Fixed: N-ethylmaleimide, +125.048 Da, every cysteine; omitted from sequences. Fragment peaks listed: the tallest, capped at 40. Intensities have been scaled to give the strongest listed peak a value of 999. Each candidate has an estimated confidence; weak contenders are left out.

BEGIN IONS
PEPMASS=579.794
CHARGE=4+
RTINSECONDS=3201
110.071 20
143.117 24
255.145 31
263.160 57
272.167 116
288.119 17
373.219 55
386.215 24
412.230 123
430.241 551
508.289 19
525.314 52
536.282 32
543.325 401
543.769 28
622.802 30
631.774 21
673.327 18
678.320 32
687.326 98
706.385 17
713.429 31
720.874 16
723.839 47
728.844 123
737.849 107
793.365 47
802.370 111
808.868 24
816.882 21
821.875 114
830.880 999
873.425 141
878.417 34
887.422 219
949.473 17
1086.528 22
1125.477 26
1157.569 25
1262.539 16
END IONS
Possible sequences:
- VDLAHGINEHASETEGIIGTPR	99%
Formula: C98H158N30O35; Calculated monoisotopic mass: 2315.1506 Da; Order not shown by the fragments: V1-H5, G6-I7, N8-E9, T20-R22
Marked peaks: 110.07 is immonium H; 255.15 is y2-NH3; 263.16 is y5-H2O 2+; 288.12 is internal ASE; 373.22 is y3; 412.23 is y4-H2O; 430.24 is y4; 508.29 is a5; 525.31 is y5-H2O; 536.28 is b5; 543.33 is y5; 543.77 is b10 2+; 622.80 is b12 2+; 678.32 is b13-H2O 2+; 687.33 is b13 2+; 706.39 is b7; 713.43 is y7; 728.84 is b14-H2O 2+; 737.85 is b14 2+; 793.37 is b15-H2O 2+; 802.37 is b15 2+; 821.88 is b16-H2O 2+; 830.88 is b16 2+; 878.42 is b17-H2O 2+; 887.42 is b17 2+; 949.47 is b9; 1086.53 is b10; 1157.57 is b11

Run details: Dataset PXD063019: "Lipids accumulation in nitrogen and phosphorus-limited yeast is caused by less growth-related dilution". The study covers Yarrowia lipolytica and Rhodotorula toruloides. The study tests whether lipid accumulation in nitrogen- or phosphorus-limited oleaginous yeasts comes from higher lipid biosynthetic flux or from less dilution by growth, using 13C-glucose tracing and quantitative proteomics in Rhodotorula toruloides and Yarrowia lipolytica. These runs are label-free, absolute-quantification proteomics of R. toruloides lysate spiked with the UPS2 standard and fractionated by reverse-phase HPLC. The sample: strain: IFO0880; material: cells; method: label-free data-dependent acquisition, Orbitrap Fusion Lumos. The protease used was trypsin. Ions fragmented via HCD.